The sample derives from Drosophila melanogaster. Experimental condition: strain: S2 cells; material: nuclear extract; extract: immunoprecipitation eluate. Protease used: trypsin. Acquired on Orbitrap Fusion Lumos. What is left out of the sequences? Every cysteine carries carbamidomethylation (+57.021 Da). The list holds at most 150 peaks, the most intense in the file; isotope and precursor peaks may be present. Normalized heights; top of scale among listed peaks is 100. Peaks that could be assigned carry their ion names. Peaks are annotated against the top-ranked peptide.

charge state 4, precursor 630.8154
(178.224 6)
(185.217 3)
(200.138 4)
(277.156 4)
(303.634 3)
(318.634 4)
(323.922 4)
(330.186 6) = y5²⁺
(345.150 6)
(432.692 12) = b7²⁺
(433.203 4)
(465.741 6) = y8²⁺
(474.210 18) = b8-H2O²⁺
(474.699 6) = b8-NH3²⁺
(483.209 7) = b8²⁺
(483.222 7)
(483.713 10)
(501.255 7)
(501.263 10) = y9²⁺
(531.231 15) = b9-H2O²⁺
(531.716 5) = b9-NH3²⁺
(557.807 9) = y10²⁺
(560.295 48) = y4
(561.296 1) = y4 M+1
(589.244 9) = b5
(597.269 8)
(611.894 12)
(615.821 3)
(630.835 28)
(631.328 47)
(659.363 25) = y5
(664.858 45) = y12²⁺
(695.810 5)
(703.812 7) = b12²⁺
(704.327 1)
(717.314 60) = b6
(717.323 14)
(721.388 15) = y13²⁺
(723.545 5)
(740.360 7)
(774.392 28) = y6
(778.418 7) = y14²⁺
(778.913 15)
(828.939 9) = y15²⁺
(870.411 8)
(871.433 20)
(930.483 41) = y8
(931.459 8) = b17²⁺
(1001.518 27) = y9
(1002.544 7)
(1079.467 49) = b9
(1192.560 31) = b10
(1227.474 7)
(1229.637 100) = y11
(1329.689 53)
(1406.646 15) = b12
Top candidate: DHHQAQFTNLVDIAGVDVPCRK
Confidence: 0.99
Alternative assignments: -
Precursor error: -0.6 ppm | Protein match: NADH dehydrogenase [ubiquinone] iron-sulfur protein 3, mitochondrial (ND-30, Q9VZU4) | Protein positions: 104-125 | Taxon: Drosophila melanogaster | Precursor neutral mass: 2519.232 Da